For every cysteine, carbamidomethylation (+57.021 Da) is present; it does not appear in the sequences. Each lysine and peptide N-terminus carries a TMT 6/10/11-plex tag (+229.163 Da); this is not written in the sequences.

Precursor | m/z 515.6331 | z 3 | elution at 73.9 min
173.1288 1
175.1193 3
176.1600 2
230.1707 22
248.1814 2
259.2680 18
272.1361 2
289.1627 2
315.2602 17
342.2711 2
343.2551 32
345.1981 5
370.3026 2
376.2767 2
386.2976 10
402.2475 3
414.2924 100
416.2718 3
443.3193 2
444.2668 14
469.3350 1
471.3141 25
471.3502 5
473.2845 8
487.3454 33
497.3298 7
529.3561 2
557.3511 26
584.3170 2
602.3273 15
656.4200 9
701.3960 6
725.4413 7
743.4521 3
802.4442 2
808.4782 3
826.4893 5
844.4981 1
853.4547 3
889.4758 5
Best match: DVLVSTVEALNR
Chance of being right: 99%
Error: +0.1 ppm | Explained intensity: 35% | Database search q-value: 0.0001 | Taxon: Bacillus subtilis | Order not fixed by the main ion series: none
Peak identities: 175.12 -> y1 | 230.17 -> cleaved tag | 272.14 -> y2-NH3 | 289.16 -> y2 | 345.20 -> b1 | 402.25 -> y3 | 416.27 -> a2 | 444.27 -> b2 | 473.28 -> y4 | 529.36 -> a3 | 557.35 -> b3 | 584.32 -> y5-H2O | 602.33 -> y5 | 656.42 -> b4 | 701.40 -> y6 | 725.44 -> b5-H2O | 743.45 -> b5 | 802.44 -> y7 | 826.49 -> b6-H2O | 844.50 -> b6 | 889.48 -> y8

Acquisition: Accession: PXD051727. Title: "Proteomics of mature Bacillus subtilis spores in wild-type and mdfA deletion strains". Organism(s): Bacillus subtilis PY79. The sample: strain: PY79; material: mature spores; extract: high pH reversed-phase peptide fraction; fraction: 4. Protease for the digest: trypsin. Tandem mass spectra were obtained on Orbitrap Fusion.